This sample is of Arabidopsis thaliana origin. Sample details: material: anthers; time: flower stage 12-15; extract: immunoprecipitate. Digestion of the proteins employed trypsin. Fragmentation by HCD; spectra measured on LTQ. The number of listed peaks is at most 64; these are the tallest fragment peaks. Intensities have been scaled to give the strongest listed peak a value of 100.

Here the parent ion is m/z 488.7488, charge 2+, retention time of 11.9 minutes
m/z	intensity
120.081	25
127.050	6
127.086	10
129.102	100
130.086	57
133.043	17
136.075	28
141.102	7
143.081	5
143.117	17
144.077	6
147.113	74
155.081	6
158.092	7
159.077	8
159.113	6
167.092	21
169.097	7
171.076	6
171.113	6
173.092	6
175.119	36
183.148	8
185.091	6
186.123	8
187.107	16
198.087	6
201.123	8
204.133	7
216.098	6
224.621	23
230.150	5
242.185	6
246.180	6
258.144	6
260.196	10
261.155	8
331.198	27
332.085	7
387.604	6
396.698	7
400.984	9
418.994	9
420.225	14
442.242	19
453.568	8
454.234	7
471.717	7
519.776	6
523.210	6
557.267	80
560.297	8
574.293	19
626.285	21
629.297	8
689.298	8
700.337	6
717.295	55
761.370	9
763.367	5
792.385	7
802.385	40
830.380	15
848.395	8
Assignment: [Carbamidomethyl]-RLDDC[Carbamidomethyl]LK (likely) or RLD[Carbamidomethyl]DC[Carbamidomethyl]LK (long shot)
Neutral mass: 975.483 Da
Marked peaks (top candidate): {"129.102": "y1-H2O", "130.086": "y1-NH3", "133.043": "Imm-C(cam)", "147.113": "y1", "242.185": "y2-H2O", "260.196": "y2", "420.225": "y3", "442.242": "b3", "557.267": "b4", "689.298": "a5", "717.295": "b5", "763.367": "y6", "802.385": "a6", "830.380": "b6"}